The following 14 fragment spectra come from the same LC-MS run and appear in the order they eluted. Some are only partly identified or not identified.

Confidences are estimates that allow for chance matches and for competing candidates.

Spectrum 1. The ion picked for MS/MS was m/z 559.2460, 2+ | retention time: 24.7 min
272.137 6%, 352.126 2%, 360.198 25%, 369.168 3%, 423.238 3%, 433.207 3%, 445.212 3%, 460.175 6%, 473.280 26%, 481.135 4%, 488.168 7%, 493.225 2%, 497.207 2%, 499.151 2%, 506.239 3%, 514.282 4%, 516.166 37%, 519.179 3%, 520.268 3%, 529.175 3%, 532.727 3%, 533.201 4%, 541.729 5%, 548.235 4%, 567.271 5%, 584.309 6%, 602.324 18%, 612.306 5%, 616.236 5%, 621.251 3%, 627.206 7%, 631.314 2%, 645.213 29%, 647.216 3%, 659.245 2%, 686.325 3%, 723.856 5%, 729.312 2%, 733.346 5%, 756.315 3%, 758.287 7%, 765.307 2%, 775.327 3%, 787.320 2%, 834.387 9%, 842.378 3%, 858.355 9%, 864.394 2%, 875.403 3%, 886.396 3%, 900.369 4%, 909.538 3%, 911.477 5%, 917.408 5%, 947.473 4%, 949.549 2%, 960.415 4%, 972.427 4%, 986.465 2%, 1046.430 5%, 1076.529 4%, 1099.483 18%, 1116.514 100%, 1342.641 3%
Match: AQYEEIANR, carrying an aluminium ion in place of three protons (+23.958 Da) at an undetermined site - 90%
Fragment matches: y3 +ANR at 360.198, y4 +I at 473.280, y5 +E at 602.324, y8 +QYE(al) at 1046.430, b4 at 516.166, b5 +E at 645.213, b6 +I at 758.287, y2-17 at 272.137, y5-18 at 584.309, y6-18^2+ at 369.168, y7-18 at 900.369, b5-18 at 627.206, a4 at 488.168

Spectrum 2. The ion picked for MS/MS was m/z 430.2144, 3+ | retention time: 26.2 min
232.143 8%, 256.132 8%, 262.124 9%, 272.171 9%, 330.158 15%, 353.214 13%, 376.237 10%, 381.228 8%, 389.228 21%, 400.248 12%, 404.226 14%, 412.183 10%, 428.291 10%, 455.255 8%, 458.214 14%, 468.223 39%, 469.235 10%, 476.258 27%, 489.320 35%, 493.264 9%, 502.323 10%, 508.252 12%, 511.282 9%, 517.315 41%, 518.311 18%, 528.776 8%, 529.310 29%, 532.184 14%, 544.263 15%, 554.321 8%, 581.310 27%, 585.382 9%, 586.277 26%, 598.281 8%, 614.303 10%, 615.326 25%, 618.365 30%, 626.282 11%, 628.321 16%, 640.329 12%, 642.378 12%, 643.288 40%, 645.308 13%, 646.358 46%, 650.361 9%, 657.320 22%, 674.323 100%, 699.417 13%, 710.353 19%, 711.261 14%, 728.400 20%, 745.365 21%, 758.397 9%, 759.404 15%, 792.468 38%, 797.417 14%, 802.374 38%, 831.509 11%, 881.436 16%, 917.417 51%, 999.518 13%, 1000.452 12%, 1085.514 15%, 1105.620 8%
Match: KAATDGADT(-h2o)PFGR - 50%; or KAATDGAD(-h2o)TPFGR - 40%
The doubt is over which residue is modified.
Fragment matches (first sequence): y2 +GR at 232.143, y4 +PF at 476.258, y6 +DT(-h2o) at 674.323, y7 +A at 745.365, y8 +G at 802.374, y9 +D at 917.417, b6 at 544.263, y10-18 at 1000.452, b5-18 at 469.235, b7-17 at 598.281

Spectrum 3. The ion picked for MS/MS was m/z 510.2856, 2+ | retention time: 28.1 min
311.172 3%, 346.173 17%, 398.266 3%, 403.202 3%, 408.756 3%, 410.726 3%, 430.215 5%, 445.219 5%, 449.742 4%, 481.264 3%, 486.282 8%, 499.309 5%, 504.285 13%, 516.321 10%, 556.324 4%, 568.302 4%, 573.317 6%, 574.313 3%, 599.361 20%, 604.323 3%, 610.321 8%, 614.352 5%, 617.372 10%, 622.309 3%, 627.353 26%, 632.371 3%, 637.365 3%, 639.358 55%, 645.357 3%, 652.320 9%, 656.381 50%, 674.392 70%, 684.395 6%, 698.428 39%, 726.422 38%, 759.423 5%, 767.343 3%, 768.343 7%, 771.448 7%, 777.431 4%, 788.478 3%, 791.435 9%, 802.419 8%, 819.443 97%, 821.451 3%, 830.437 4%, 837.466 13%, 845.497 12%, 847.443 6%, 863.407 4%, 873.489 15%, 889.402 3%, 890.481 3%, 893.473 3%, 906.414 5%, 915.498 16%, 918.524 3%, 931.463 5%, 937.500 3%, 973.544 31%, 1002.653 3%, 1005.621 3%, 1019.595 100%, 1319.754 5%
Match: not identified

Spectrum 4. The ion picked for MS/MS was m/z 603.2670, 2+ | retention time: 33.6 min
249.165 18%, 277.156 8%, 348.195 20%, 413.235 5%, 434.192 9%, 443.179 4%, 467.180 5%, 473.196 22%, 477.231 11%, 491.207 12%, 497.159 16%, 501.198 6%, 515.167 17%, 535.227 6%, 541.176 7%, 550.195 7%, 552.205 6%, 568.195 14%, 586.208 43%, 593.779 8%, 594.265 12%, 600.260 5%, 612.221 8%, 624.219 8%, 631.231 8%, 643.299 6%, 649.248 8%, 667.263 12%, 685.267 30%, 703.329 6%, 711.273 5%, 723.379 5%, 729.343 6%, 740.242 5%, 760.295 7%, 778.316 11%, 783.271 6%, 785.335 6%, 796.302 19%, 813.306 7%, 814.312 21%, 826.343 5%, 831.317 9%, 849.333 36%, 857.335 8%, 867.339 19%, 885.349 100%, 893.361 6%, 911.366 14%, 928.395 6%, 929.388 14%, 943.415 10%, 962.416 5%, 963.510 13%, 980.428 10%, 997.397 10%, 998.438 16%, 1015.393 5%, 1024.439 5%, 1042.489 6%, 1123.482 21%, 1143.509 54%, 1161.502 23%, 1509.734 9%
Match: YLAEVATGDDK and an aluminium ion in place of three protons (+23.958 Da), position not fixed by the fragments - 40%
Fragment matches: y4 at 434.192, y9 at 929.388, b2 +YL at 277.156, b3 +A at 348.195, b4 +E(al) at 501.198, b5 +V at 600.260, y9-18 at 911.366, a2 at 249.165, prec-18^2+ at 594.265

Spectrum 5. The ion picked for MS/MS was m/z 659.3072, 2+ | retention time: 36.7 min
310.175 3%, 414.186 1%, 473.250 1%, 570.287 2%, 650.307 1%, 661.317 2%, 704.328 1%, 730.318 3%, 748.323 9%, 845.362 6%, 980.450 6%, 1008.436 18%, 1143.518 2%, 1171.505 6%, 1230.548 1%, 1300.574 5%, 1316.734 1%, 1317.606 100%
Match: PERDYSPYYK - 90%
Fragment matches: y2 +YK at 310.175, y4 +PY at 570.287, b6 at 748.323, b7 +P at 845.362, b8 +Y at 1008.436, b9 +Y at 1171.505, b6-18 at 730.318, b7-18^2+ at 414.186, prec-18^2+ at 650.307, prec at 1317.606

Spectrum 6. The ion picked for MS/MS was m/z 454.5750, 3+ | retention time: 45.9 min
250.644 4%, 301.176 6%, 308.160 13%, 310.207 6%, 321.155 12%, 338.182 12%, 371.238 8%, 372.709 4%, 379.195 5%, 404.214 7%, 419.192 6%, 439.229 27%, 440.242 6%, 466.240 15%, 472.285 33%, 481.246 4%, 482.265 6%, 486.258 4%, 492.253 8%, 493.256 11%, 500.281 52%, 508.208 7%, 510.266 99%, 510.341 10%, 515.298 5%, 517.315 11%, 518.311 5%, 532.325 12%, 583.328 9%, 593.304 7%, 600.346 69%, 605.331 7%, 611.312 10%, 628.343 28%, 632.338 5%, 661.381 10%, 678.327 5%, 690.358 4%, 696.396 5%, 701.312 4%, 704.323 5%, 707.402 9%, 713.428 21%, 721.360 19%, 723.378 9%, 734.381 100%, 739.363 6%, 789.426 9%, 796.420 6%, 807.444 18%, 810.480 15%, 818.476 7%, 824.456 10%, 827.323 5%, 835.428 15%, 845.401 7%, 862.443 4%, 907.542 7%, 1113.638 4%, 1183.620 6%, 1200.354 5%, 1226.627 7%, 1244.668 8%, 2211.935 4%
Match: no peptide assigned

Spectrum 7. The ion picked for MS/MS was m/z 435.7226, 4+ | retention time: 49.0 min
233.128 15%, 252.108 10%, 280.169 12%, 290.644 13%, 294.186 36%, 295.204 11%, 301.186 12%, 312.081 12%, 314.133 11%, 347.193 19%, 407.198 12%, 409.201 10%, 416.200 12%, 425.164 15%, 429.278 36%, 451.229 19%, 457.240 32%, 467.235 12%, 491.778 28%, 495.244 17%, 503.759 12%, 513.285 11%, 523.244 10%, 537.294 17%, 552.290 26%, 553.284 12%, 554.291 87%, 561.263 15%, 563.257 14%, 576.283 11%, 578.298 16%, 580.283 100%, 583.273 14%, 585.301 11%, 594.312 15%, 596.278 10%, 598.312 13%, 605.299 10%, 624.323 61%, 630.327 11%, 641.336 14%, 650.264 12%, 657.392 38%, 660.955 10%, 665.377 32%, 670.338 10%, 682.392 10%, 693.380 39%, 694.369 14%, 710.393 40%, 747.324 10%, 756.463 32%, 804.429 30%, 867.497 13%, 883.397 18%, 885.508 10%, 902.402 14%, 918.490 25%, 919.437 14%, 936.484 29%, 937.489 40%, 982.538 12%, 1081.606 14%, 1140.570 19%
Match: QRPS(-h2o)EIKDYSPYFK - 50%; or QRPSE(-h2o)IKDYSPYFK - 35%
The doubt is over which residue is modified.
Fragment matches (first sequence): y2 +FK at 294.186, y3 +Y at 457.240, y4 +P at 554.291, y5 +S at 641.336, y7 +DY at 919.437, b5 at 580.283, b5^2+ at 290.644, b6 +I at 693.380, b6^2+ at 347.193, b8 +KD at 936.484, y7-17 at 902.402, b5-17 at 563.257, b7-17 at 804.429, b8-18 at 918.490, a5 at 552.290, a6 at 665.377

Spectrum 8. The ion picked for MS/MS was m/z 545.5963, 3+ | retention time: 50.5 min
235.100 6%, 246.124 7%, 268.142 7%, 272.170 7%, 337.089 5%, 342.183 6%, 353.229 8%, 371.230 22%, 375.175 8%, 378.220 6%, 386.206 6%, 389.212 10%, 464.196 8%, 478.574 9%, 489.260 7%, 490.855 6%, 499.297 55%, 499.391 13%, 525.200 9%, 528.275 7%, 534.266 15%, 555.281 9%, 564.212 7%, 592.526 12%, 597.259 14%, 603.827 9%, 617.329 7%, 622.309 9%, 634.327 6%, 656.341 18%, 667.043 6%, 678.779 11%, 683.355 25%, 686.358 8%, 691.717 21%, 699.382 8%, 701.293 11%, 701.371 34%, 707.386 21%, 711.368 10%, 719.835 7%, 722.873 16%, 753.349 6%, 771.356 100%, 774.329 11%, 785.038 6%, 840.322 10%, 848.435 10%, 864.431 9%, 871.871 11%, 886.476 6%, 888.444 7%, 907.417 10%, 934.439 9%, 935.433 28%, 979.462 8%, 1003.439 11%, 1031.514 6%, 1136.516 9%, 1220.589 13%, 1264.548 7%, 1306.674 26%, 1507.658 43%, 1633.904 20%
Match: ERIEQDYW(ox)QVPR - 90%
Fragment matches: y2 +PR at 272.170, y4 +QV at 499.297, y5 +W(ox) at 701.371, y6 +Y at 864.431, y7 +D at 979.462, b4 at 528.275, b5 +Q at 656.341, b6 +D at 771.356, b7 +Y at 934.439, b8 +W(ox) at 1136.516, b9 +Q at 1264.548, y3-18 at 353.229, b2-18 at 268.142, b6-18 at 753.349

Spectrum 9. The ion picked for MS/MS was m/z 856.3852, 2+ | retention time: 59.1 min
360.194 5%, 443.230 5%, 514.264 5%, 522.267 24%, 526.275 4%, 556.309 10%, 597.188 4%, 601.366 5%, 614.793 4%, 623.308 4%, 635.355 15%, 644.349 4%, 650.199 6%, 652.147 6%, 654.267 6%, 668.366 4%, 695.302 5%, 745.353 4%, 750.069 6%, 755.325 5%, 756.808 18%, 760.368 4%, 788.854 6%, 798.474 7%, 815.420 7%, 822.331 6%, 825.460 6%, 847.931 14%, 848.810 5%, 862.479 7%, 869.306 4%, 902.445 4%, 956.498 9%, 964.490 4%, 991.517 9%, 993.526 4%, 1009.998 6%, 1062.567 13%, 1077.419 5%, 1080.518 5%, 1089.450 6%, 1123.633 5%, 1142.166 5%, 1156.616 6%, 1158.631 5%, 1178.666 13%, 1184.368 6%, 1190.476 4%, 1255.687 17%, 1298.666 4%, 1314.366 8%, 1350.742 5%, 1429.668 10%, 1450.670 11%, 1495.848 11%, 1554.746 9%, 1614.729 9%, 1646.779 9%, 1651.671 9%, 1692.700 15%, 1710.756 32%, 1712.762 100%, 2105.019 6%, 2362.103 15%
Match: AGDM(diox)ENAENILTVM(ox)R - 35%
Fragment matches: y4 at 522.267, y5 +L at 635.355, y7 +NI at 862.479, y8 +E at 991.517, y9 +A at 1062.567, b6 at 650.199, b10 at 1077.419, b11 +L at 1190.476, y7-64 at 798.474, y12-18 at 1450.670

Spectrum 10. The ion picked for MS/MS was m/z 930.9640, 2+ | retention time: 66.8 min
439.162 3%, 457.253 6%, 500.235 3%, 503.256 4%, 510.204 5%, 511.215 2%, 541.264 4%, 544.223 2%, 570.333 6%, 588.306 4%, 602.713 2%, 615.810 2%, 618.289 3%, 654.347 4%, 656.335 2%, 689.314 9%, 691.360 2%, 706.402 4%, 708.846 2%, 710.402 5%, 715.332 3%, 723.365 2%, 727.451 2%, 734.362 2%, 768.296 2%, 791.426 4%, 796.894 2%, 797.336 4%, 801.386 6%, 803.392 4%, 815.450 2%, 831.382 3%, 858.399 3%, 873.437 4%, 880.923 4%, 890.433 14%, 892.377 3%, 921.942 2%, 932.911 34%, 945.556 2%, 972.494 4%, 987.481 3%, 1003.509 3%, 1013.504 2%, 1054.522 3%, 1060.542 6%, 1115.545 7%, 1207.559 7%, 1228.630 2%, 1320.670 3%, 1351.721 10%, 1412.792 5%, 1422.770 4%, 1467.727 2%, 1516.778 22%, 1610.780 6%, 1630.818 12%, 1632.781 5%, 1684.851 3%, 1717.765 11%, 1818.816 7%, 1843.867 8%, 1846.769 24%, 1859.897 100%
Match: TENPVIM(ox)GLSSQN(deam)GQLR - 85%; or TENPVIM(ox)GLSSQNGQ(deam)LR - 5%
The doubt is over which residue is modified.
Fragment matches (first sequence): y5 at 588.306, y7 +SQ at 803.392, y8 +S at 890.433, y9 +L at 1003.509, y10 +G at 1060.542, y11 +M(ox) at 1207.559, y12 +I at 1320.670, y14 +PV at 1516.778, y15 +N at 1630.818, b5 at 541.264, b6 +I at 654.347, b7 +M(ox) at 801.386, b8 +G at 858.399, prec-18^2+ at 921.942

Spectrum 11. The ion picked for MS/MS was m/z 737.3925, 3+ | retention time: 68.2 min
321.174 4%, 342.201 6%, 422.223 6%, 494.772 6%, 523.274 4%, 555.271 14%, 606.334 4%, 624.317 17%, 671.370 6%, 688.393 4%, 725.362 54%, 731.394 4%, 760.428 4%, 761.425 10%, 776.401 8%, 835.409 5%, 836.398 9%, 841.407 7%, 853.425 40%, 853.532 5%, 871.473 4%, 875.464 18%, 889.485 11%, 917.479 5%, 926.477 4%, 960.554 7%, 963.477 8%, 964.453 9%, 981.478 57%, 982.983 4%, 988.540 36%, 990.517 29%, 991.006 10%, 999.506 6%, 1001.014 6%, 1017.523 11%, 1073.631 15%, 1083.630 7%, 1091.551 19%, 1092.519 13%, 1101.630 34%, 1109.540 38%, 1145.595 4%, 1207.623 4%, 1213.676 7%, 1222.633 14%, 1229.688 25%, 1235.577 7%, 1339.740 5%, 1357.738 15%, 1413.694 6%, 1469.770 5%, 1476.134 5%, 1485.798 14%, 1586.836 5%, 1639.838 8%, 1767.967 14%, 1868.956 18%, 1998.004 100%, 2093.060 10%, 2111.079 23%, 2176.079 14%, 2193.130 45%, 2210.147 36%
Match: VLETKW(kyn)NLLQQQTTTTSSK - 90%
Fragment matches: y3 +SSK at 321.174, y4 +T at 422.223, y5 +T at 523.274, y6 +T at 624.317, y7 +T at 725.362, y8 +Q at 853.425, y9 +Q at 981.478, y10 +Q at 1109.540, y10^2+ at 555.271, y11 +L at 1222.633, y14 +W(kyn)NL at 1639.838, y16 +TK at 1868.956, y17 +E at 1998.004, y17^2+ at 999.506, y18 +L at 2111.079, b3 +VLE at 342.201, b6 +TKW(kyn) at 761.425, b7 +N at 875.464, b8 +L at 988.540, b8^2+ at 494.772, b9 +L at 1101.630, b10 +Q at 1229.688, b11 +Q at 1357.738, b12 +Q at 1485.798, b13 +T at 1586.836, y8-18 at 835.409, y8-17 at 836.398, y9-18 at 963.477, y9-17 at 964.453, y10-17 at 1092.519, y16-17^2+ at 926.477, y17-18^2+ at 990.517, y17-17^2+ at 991.006, y18-18 at 2093.060, b9-18 at 1083.630, b10-18^2+ at 606.334, b11-18 at 1339.740, a9 at 1073.631, prec-18^3+ at 731.394, prec at 2210.147

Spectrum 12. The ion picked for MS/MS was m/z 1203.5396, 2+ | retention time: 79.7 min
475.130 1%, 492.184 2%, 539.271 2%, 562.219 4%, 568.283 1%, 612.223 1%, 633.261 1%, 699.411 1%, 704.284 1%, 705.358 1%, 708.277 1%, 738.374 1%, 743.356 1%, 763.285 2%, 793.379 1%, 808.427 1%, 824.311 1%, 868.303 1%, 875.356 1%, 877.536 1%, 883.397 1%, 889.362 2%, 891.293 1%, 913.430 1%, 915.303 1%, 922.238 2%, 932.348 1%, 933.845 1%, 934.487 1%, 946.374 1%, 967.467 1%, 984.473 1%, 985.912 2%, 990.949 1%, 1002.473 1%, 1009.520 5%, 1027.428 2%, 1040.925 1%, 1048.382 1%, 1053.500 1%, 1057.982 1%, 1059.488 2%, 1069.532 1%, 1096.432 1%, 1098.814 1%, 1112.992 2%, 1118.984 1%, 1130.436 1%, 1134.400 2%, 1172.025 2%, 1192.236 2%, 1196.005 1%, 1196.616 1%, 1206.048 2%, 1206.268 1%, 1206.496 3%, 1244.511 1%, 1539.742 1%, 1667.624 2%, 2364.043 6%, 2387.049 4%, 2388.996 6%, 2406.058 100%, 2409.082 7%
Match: M(diox)QEAM(ox)TQEVSDVFSDTTTPIK - 40%
Fragment matches: y9 at 1009.520, y13^2+ at 705.358, y19^2+ at 1057.982, b4 at 492.184, b7 +M(ox)TQ at 868.303, b9 +EV at 1096.432, y18-18^2+ at 984.473, prec at 2406.058

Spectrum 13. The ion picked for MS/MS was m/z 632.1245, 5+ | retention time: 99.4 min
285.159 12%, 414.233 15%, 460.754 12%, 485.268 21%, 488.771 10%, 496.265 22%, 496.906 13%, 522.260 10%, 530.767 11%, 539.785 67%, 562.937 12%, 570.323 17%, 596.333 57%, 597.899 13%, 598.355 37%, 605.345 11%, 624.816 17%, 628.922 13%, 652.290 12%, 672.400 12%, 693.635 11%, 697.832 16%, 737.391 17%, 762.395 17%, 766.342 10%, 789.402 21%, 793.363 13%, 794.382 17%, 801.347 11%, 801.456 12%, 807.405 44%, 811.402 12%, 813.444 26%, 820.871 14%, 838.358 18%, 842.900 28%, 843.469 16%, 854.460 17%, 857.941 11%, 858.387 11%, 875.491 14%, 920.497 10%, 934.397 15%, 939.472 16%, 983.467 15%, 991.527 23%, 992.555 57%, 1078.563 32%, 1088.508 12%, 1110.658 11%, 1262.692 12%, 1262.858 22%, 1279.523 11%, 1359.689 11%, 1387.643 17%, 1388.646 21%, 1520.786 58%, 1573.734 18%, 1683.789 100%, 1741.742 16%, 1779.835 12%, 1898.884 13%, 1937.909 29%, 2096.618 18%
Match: KVADALTNAVAH(ox)VDDM(ox)PNALSALSDLHAHK - 35%
Fragment matches: y5 at 605.345, y7 +SD at 807.405, y8 +L at 920.497, y8^2+ at 460.754, y9 +A at 991.527, y9^2+ at 496.265, y10 +S at 1078.563, y10^2+ at 539.785, y11^2+ +L at 596.333, y12 +A at 1262.692, y14^2+ +PN at 737.391, b4 at 414.233, b5 +A at 485.268, b6 +L at 598.355, b8 +TN at 813.444, b16 at 1683.789, b19^2+ +PNA at 983.467, y7-18 at 789.402, y13-17 at 1359.689

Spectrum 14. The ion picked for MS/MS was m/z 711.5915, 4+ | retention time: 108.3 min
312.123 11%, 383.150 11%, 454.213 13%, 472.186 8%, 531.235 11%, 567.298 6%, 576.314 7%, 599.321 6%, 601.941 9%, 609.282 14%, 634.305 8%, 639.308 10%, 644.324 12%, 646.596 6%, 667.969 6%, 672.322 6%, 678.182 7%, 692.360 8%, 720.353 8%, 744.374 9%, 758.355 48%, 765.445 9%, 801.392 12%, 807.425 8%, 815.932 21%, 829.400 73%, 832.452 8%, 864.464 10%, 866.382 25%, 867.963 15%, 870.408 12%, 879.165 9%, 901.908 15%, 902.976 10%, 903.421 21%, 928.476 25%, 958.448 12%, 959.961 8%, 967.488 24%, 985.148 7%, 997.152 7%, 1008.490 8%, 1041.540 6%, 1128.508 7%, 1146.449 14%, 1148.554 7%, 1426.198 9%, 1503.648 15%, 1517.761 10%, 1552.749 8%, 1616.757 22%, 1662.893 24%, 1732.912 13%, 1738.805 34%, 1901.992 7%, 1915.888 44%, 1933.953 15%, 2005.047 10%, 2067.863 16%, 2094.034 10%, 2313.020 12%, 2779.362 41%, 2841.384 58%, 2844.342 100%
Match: HM(ox)VFLGGAVLADIMKDKDNFWM(diox)TR - 15%; or HM(ox)VFLGGAVLADIMKDKDNFW(diox)MTR - 15%; or HM(ox)VFLGGAVLADIM(diox)KDKDNFWMTR - 5%
The doubt is over which residue is modified.
Fragment matches (first sequence): y11 at 1503.648, y12 +I at 1616.757, y13^2+ +D at 866.382, y14^2+ +A at 901.908, y15 +L at 1915.888, y15^2+ at 958.448, y15^3+ at 639.308, y16^3+ +V at 672.322, b4 at 531.235, b5 +L at 644.324, b7 +GG at 758.355, b8 +A at 829.400, b9 +V at 928.476, b10 +L at 1041.540, y20-17^2+ at 1148.554, b9-64 at 864.464

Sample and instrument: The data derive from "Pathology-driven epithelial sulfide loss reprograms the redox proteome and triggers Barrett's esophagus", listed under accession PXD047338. Source organism: Homo sapiens. The sample: material: esophageal biopsy. Protein digestion was performed with trypsin. The experiment used timsTOF Pro 2 as its mass spectrometer.